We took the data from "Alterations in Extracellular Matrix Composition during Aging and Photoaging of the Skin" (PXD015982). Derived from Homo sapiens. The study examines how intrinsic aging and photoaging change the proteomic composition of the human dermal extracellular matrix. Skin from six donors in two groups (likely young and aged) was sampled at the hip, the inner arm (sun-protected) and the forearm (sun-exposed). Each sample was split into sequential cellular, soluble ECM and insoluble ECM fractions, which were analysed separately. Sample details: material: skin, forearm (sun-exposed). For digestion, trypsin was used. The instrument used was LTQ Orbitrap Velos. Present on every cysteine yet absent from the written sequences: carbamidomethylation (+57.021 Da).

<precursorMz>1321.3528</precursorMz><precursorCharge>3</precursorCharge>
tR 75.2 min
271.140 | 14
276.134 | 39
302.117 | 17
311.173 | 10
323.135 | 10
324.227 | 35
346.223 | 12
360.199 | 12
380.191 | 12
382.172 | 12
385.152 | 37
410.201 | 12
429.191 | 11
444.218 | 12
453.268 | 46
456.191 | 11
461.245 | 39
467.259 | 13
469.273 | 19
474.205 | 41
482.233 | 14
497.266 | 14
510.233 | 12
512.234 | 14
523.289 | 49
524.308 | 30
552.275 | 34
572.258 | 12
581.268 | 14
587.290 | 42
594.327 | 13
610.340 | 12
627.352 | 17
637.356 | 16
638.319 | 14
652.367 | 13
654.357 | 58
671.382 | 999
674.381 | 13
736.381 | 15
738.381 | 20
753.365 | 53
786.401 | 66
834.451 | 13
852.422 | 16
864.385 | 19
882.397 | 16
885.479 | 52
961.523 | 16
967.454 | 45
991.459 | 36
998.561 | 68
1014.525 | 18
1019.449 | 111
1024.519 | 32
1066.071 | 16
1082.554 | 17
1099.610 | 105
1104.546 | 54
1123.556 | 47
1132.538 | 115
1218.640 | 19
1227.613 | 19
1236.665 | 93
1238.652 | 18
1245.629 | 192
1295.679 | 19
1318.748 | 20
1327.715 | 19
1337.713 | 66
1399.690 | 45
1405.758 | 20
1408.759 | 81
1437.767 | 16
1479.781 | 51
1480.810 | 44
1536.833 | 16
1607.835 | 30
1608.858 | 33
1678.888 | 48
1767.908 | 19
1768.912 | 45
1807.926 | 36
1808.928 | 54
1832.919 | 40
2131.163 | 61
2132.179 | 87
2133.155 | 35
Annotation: 360.199 (y3 +GQR), 461.245 (y4 +T), 671.382 (y6 +PI), 786.401 (y7 +D), 885.479 (y8 +V), 998.561 (y9 +L), 1099.610 (y10 +T), 1236.665 (y11 +H), 1337.713 (y12 +T), 1408.759 (y13 +A), 1479.781 (y14 +A), 1607.835 (y15 +Q), 1678.888 (y16 +A), 1807.926 (y17 +E), 2131.163 (y20 +PLL), 1066.071 (y20(2+)), 382.172 (b3 +SFF), 510.233 (b4 +Q), 581.268 (b5 +A), 753.365 (b7 +AT), 882.397 (b8 +E), 1019.449 (b9 +H), 1132.538 (b10 +L), 1245.629 (b11 +L), 444.218 (y4-NH3), 654.357 (y6-NH3), 1218.640 (y11-H2O), 864.385 (b8-H2O), 1227.613 (b11-H2O), 1767.908 (b17-CH4SO), 991.459 (a9), 1104.546 (a10), 271.140 (int QAA), 276.134 (int FQ), 302.117 (int PM[Oxidation]G), 324.227 (int LLP), 380.191 (int EHL), 453.268 (int PLLE), 524.308 (int PLLEA), 652.367 (int PLLEAQ), 1808.928 (y17 M+1), 2132.179 (y20 M+1)
Call: SFFQAATEHLLPM[Oxidation]GTALPLLEAQAATHTLVDPITGQR
Match confidence: high
Molecular formula: C177H281N47O54S
From protein: Epiplakin (EPPK1, P58107)
Residues: 300-336
Species: Homo sapiens